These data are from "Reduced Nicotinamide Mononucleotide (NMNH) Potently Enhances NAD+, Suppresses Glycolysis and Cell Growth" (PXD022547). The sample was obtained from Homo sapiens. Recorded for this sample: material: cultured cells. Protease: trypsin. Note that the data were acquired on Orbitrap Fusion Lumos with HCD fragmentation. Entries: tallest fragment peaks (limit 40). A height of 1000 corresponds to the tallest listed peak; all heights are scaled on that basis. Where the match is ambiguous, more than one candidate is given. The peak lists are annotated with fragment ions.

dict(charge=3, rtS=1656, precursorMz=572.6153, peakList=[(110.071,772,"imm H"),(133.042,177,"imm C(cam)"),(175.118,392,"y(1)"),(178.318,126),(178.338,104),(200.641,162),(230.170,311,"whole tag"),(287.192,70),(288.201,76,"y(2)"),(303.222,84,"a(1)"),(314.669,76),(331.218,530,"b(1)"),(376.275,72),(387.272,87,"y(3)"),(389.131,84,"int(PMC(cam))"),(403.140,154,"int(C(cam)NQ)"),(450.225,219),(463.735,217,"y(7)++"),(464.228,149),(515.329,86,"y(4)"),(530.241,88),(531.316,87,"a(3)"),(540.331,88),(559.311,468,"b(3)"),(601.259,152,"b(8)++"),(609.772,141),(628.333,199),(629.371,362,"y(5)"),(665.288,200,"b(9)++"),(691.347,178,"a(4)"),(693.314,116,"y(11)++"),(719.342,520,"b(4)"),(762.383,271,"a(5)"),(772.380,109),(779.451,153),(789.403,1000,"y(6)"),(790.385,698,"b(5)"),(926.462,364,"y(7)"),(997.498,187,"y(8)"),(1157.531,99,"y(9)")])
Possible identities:
#1 (tmt)-TPMC(cam)AHC(cam)NQVIR, near certain, 99%
Modifications: a TMT 6/10/11-plex tag on the N-terminus, carbamidomethylation on C4 and carbamidomethylation on C7 | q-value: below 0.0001 | Neutral mass: 1714.824 Da | Order not shown by the fragments: P2-M3